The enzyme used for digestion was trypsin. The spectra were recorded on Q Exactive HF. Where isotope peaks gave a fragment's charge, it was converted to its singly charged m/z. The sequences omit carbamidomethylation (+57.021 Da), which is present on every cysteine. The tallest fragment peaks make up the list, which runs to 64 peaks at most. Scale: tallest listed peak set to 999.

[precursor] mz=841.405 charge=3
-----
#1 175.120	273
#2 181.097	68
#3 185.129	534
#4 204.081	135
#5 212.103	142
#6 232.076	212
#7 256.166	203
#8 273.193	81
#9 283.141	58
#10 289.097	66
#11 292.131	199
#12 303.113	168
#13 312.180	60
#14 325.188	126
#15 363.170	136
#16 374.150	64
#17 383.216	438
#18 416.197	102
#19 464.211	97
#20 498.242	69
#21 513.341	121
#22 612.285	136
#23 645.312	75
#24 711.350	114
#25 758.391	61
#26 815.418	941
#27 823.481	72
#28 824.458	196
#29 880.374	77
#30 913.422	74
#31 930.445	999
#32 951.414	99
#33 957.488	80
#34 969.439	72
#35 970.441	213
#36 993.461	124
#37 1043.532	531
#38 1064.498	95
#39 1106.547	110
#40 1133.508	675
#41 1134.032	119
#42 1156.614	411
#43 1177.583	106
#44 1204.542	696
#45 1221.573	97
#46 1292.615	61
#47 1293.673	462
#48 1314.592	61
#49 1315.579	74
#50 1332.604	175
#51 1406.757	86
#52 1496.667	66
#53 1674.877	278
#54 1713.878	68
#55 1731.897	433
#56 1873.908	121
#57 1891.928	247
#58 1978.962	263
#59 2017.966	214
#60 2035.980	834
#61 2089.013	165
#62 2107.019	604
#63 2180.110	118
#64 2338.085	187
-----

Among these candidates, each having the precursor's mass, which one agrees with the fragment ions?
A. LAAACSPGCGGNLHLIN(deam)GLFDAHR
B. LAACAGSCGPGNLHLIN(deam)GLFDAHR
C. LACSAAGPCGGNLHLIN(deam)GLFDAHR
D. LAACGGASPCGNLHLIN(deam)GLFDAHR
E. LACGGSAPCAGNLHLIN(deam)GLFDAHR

B = LAACAGSCGPGNLHLIN(deam)GLFDAHR.

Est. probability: 0.99
Identified fragments: 175.120 [y1+], 312.180 [y2+], 383.216 [y3+], 498.242 [y4+], 645.312 [y5+], 758.391 [y6+], 815.418 [y7+], 930.445 [y8+], 1043.532 [y9+], 1156.614 [y10+], 1293.673 [y11+], 1406.757 [y12+], 1674.877 [y15+], 1731.897 [y16+], 1891.928 [y17+], 1978.962 [y18+], 2035.980 [y19+], 2107.019 [y20+], 1134.032 [y21++], 2338.085 [y22+], 185.129 [b2+], 256.166 [b3+], 416.197 [b4+], 913.422 [y8-NH3+], 1713.878 [y16-H2O+], 1873.908 [y17-H2O+], 2017.966 [y19-H2O+], 2089.013 [y20-H2O+], 204.081 [internal AC-CO], 212.103 [internal GPG], 232.076 [internal AC], 289.097 [internal CAG], 303.113 [internal AAC], 374.150 [internal AACA]